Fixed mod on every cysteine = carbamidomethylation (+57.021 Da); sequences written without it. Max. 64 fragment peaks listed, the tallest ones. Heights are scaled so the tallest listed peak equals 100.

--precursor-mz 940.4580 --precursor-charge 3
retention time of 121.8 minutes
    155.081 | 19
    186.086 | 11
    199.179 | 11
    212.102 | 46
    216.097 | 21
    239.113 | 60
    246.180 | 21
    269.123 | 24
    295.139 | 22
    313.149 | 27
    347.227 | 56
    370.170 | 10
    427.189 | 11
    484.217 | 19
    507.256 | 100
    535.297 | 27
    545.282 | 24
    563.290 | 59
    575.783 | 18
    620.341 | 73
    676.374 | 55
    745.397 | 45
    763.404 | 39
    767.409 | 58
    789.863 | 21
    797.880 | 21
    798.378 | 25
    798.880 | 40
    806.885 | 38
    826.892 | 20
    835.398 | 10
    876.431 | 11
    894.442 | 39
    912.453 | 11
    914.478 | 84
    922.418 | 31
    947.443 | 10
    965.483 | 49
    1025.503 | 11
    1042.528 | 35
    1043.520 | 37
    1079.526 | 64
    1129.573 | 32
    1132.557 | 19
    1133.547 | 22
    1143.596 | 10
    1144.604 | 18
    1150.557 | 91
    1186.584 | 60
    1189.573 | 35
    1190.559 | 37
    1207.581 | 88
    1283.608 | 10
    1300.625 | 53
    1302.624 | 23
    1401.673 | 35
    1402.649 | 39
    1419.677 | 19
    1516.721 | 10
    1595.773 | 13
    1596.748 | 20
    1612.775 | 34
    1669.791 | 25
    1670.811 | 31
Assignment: HTGPGILSMANAGPNTNGSQFFICTVK 50%; else HTGPGILSMANAGPNTNGSQFFLCTVK 50%
I/L variants: identical fragment masses.
Precursor neutral mass: 2818.352 Da
Peak labels for the leading candidate: 246.180 is y2 | 347.227 is y3 | 507.256 is y4 | 620.341 is y5 | 767.409 is y6 | 914.478 is y7 | 1042.528 is y8 | 1129.573 is y9 | 1186.584 is y10 | 1300.625 is y11 | 1401.673 is y12 | 1612.775 is y14 | 806.885 is y14²⁺ | 1669.791 is y15 | 835.398 is y15²⁺ | 239.113 is b2 | 563.290 is b6 | 676.374 is b7 | 763.404 is b8 | 894.442 is b9 | 965.483 is b10 | 1079.526 is b11 | 1150.557 is b12 | 575.783 is b12²⁺ | 1207.581 is b13 | 1025.503 is y8-NH3 | 1283.608 is y11-NH3 | 797.880 is y14-H2O²⁺ | 798.378 is y14-NH3²⁺ | 826.892 is y15-NH3²⁺ | 545.282 is b6-H2O | 745.397 is b8-H2O | 876.431 is b9-H2O | 1132.557 is b12-H2O | 1189.573 is b13-H2O | 1190.559 is b13-NH3 | 535.297 is a6 | 155.081 is GP internal | 186.086 is AN internal | 212.102 is PN internal | 216.097 is NT internal | 269.123 is GPN internal | 295.139 is PNT-H2O internal | 313.149 is PNT internal | 370.170 is GPNT internal | 427.189 is PNTN internal | 798.880 is y14-NH3²⁺ M+1

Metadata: Proteins were subjected to digestion with trypsin. Measurements were performed with Q Exactive as the instrument.